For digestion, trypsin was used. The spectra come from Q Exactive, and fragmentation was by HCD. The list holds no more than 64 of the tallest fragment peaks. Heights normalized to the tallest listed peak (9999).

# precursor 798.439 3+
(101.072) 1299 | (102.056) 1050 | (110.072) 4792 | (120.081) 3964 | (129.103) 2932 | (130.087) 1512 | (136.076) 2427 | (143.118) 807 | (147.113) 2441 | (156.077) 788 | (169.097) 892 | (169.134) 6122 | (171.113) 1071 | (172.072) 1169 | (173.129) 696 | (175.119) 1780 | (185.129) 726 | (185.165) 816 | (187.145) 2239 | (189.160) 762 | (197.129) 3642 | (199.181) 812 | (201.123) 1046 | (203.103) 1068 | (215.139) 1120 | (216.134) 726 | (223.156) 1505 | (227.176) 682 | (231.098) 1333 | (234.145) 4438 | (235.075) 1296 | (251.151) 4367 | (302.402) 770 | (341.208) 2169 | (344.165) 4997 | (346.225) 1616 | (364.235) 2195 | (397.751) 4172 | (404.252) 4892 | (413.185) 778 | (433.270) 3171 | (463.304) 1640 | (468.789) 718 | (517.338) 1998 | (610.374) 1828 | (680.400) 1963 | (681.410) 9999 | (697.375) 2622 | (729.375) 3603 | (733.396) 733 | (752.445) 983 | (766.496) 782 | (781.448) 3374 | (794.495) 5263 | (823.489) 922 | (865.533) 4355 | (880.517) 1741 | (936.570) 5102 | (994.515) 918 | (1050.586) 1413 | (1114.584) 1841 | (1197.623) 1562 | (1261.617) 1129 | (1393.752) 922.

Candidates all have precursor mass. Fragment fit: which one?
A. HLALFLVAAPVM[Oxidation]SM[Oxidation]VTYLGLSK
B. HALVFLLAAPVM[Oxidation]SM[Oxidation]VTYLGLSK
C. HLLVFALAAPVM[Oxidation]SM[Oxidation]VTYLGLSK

It's C: HLLVFALAAPVM[Oxidation]SM[Oxidation]VTYLGLSK. Match counts for b and y ions: 17 for A, 18 for B and 22 for C.

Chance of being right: 0.99
Peak annotations: 147.113 (y1 +K); 234.145 (y2 +S); 404.252 (y4 +GL); 517.338 (y5 +L); 680.400 (y6 +Y); 781.448 (y7 +T); 880.517 (y8 +V); 1114.584 (y10 +SM[Oxidation]); 1261.617 (y11 +M[Oxidation]); 729.375 (y13^2 +PV); 251.151 (b2 +HL); 364.235 (b3 +L); 463.304 (b4 +V); 610.374 (b5 +F); 681.410 (b6 +A); 341.208 (b6^2); 794.495 (b7 +L); 397.751 (b7^2); 865.533 (b8 +A); 433.270 (b8^2); 936.570 (b9 +A); 468.789 (b9^2); 129.103 (y1-H2O); 130.087 (y1-NH3); 216.134 (y2-H2O); 1050.586 (y10-CH4SO); 1197.623 (y11-CH4SO); 1393.752 (y13-CH4SO); 697.375 (y13-CH4SO^2); 346.225 (b3-H2O); 223.156 (a2); 766.496 (a7); 143.118 (internal LG-CO); 169.097 (internal AP); 169.134 (internal PV-CO); 171.113 (internal LG); 173.129 (internal VT-CO); 185.129 (internal AL); 197.129 (internal PV); 199.181 (internal LL-CO); 201.123 (internal VT); 227.176 (internal LL); 235.075 (internal M[Oxidation]S); 344.165 (internal PVM[Oxidation]); 110.072 (imm. H); 120.081 (imm. F); 136.076 (imm. Y)